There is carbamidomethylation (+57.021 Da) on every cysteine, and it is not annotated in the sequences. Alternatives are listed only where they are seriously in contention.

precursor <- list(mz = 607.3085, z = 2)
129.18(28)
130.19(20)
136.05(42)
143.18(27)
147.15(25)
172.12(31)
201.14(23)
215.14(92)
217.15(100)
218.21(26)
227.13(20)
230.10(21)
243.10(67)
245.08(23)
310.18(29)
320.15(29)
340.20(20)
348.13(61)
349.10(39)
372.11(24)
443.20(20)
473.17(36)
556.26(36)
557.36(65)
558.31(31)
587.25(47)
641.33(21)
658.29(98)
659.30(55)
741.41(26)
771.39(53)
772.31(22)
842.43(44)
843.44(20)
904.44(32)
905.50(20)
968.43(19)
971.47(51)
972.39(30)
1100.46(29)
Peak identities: {"136.05": "imm. Y", "147.15": "y(1)", "215.14": "a(2)", "243.10": "b(2)", "310.18": "y(2)", "372.11": "b(3)", "443.20": "b(4)", "473.17": "y(3)", "556.26": "b(5)", "587.25": "y(4)", "641.33": "y(5)-NH3", "658.29": "y(5)", "659.30": "y(5) 13C", "741.41": "b(7)", "771.39": "y(6)", "772.31": "y(6) 13C", "842.43": "y(7)", "843.44": "y(7) 13C", "904.44": "b(8)", "905.50": "b(8) 13C", "971.47": "y(8)", "972.39": "y(8) 13C", "1100.46": "y(9)"}
Possible sequences:
  LEEAIANYYK (confidence 99%)
Mods: none
Calculated mass: 1212.6027 Da
Error: -0.2 ppm
Share of listed intensity explained: 61%
Protein: protein O-GlcNAc transferase (Tery_4945, Q10V65)
Protein positions: 99-108
Order not fixed by the main ion series: none

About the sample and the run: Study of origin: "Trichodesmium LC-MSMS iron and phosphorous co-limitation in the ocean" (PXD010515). Derived from Trichodesmium erythraeum IMS101. The sample: strain: IMS101. The protein sample was treated with trypsin for digestion. The instrument used was Orbitrap Fusion. The fragment scans are low resolution (about ±0.5 m/z).